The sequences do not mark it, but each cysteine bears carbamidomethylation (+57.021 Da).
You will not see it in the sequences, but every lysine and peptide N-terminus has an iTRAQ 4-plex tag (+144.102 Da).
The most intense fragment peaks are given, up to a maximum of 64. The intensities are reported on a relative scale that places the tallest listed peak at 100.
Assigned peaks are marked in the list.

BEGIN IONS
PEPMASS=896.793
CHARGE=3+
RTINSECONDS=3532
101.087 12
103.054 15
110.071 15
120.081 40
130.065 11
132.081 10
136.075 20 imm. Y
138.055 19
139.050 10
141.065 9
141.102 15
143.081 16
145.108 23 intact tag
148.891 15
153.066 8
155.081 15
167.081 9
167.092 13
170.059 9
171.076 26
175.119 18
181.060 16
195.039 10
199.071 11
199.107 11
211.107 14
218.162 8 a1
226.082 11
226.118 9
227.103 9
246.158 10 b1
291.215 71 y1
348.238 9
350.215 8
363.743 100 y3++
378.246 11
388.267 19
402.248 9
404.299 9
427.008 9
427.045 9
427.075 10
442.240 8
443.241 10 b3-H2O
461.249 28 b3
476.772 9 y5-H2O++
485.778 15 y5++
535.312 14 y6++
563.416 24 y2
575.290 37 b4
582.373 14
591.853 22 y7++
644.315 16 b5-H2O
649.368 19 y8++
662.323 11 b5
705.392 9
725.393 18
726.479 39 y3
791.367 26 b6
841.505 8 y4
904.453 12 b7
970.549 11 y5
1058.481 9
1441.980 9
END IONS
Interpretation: TSQNSELNNMQDLVEDYKK, 90%
Mods: only the fixed ones
Monoisotopic mass: 2687.3438 Da
Intensity explained: 50%
Bond coverage: 14 of 18
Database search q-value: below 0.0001
Protein match: Keratin, type II cytoskeletal 2 epidermal (KRT2, P35908)
Residues: 248-266
Species: Homo sapiens
Stretches of unproven order: S2-Q3, N8-Q11

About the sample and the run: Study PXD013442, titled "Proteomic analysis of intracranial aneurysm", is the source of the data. The sample derives from Homo sapiens. Experimental condition: material: brain vessel tissue; groups in itraq mix: control and three intracranial aneurysm subgroups (pooled). Protease: trypsin. Mass spectrometer: LTQ Orbitrap. Fragmentation method: HCD.